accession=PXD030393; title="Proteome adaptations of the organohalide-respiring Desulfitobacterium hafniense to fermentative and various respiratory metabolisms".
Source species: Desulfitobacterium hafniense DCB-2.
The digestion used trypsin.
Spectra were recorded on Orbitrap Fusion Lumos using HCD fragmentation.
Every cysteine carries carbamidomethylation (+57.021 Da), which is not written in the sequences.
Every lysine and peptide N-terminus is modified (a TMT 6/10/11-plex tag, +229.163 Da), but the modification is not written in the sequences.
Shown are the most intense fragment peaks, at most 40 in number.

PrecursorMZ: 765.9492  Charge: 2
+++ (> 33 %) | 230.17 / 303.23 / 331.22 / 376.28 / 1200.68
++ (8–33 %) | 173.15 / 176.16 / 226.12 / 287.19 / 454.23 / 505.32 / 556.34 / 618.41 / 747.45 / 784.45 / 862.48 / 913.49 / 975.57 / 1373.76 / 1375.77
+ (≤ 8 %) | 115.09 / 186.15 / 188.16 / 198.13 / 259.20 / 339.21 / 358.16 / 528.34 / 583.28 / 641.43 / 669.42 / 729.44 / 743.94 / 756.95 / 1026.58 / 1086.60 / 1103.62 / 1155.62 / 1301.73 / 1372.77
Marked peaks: 376.28 [y1+], 505.32 [y2+], 618.41 [y3+], 747.45 [y4+], 862.48 [y5+], 975.57 [y6+], 1103.62 [y7+], 1200.68 [y8+], 331.22 [b1+], 556.34 [b3+], 669.42 [b4+], 784.45 [b5+], 913.49 [b6+], 1026.58 [b7+], 1155.62 [b8+], 729.44 [y4-H2O+], 1086.60 [y7-NH3+], 303.23 [a1+], 528.34 [a3+], 641.43 [a4+], 756.95 [precursor-H2O++], 198.13 [internal PQ-CO], 226.12 [internal PQ], 339.21 [internal PQL], 358.16 [internal LDE], 454.23 [internal PQLD], 583.28 [internal PQLDE], 230.17 [tag ion]
Peptide: TPQLDELEK (near certain)
Modified residues: only the fixed ones
Calculated mass: 1529.8707 Da
Precursor error: +8.6 ppm
Cleavages seen: 8 of 8
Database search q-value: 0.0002
Taxon: Desulfitobacterium hafniense